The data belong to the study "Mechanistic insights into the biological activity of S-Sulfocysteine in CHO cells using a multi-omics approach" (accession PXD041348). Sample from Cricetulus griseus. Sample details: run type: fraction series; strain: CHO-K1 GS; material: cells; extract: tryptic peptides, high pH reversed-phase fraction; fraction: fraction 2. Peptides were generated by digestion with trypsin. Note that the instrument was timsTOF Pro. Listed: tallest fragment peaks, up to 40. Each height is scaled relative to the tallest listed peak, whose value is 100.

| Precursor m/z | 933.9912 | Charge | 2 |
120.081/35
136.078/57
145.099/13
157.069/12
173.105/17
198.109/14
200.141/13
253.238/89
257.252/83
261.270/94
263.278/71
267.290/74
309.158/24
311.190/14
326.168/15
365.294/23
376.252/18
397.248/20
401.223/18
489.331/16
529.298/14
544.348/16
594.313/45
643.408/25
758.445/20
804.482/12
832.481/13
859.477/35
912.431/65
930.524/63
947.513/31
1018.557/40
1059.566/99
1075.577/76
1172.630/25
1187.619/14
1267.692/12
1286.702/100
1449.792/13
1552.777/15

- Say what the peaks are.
  b1 376.252, b2 489.331, b5 832.481, b6 947.513, b7 1018.557, b8 1075.577, b9 1172.630, b10-H2O 1267.692, immonium F 120.081

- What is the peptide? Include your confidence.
  [TMTpro]-ALSQQDAGPLDSTFI, secure, 99%

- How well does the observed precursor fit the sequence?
  With a calculated m/z of 933.9921, the error comes to -0.9 ppm.

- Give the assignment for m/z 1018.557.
  What appears at m/z 1018.557 is b7, namely the first 7 residues (ALSQQDA), charge 1+.

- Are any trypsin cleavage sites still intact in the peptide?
  The peptide contains none.

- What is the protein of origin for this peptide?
  Suppressor APC domain-containing protein 2 isoform X3 (Sapcd2, A0A9J7JSS7), residues 405 to 419 (other genes whose proteins hold it: 2).